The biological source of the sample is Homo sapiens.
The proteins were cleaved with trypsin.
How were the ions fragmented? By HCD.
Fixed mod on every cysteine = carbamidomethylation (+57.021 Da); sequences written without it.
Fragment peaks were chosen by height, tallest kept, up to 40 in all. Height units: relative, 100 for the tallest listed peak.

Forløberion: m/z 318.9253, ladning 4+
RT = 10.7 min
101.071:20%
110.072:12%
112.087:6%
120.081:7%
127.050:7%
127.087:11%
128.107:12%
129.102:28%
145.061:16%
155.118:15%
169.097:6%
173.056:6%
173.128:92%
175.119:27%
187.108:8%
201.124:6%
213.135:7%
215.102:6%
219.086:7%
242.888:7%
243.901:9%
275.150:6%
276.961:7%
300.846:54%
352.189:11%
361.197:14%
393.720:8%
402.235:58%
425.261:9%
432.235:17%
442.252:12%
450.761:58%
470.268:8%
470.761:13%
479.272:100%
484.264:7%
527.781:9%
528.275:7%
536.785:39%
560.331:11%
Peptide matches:
1. TVDGPSRKAWR - 99%
Elemental formula: C55H89N19O16
Theoretical neutral mass: 1271.6735 Da
Error: -1.1 ppm
Cleavages seen: 8 of 10
Protein: Glyceraldehyde-3-phosphate dehydrogenase, testis-specific (GAPDHS, O14556)
Order not shown by the fragments: T1-V2, S6-R7
Peak assignments: 175.119 [y1 +R], 361.197 [y2 +W], 432.235 [y3 +A], 560.331 [y4 +K], 402.235 [y6 2+ +SR], 450.761 [y7 2+ +P], 300.846 [y7 3+], 479.272 [y8 2+ +G], 536.785 [y9 2+ +D], 201.124 [b2 +TV], 393.720 [y6-NH3 2+], 442.252 [y7-NH3 2+], 470.268 [y8-H2O 2+], 470.761 [y8-NH3 2+], 527.781 [y9-H2O 2+], 528.275 [y9-NH3 2+], 173.128 [a2], 145.061 [DG-CO internal], 173.056 [DG internal], 187.108 [VD-CO internal], 215.102 [VD internal], 112.087 [immonium R-NH3]